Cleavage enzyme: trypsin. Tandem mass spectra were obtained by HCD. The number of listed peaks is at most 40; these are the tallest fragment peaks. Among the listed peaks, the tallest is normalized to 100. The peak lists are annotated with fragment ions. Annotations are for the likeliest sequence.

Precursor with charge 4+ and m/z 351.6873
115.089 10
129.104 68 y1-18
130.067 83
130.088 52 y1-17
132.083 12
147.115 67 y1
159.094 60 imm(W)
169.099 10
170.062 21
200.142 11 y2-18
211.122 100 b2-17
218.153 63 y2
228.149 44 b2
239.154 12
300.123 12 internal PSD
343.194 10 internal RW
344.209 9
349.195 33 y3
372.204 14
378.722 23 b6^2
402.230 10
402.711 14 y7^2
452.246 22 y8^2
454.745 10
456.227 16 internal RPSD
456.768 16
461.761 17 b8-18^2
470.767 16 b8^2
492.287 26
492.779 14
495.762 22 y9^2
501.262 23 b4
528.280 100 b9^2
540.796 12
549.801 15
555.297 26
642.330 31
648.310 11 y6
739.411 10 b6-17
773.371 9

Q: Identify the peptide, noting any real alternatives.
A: ARWSVRPSDMAK [0.99]

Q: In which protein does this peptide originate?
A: Tyrosine aminotransferase (TAT, P17735), residues 39 to 50.

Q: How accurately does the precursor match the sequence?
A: The calculated m/z comes out at 351.6858, for an error of +4.4 ppm.